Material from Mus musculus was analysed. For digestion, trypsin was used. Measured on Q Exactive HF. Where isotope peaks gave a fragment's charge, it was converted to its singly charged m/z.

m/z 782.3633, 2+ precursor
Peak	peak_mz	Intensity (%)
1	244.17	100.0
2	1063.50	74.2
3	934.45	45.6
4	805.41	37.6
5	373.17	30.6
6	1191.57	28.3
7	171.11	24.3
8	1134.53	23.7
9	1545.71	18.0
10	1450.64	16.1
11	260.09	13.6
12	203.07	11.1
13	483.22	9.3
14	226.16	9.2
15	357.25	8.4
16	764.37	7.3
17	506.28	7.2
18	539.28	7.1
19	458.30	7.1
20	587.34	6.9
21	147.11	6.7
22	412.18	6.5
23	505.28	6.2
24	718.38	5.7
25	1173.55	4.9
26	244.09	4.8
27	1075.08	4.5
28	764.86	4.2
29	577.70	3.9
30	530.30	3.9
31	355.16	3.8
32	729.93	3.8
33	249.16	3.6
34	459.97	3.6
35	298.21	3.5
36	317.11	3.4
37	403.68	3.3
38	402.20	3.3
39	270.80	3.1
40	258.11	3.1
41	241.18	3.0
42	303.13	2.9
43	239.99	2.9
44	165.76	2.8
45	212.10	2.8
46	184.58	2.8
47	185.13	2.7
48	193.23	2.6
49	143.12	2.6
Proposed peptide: LGSDGAEESMETLPK
ID confidence: 99%
Chemical formula: C64H106N16O27S
Theoretical neutral mass: 1562.7134 Da
Mass error: -0.9 ppm
Bonds covered: 13 of 14
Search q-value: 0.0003
Taxon: Mus musculus
Precursor neutral mass: 1562.712 Da
Labelled peaks:
143.12 → a2
147.11 → y1
171.11 → b2
203.07 → int. SD
226.16 → y2-H2O
244.09 → int. DGA
244.17 → y2
258.11 → int. GAE
260.09 → int. GSD
317.11 → int. GSDG
355.16 → b4-H2O
357.25 → y3
373.17 → b4
412.18 → b5-H2O
458.30 → y4
483.22 → b6-H2O
587.34 → y5
718.38 → y6
805.41 → y7
934.45 → y8
1063.50 → y9
1134.53 → y10
1173.55 → y11-H2O
1191.57 → y11
1450.64 → y14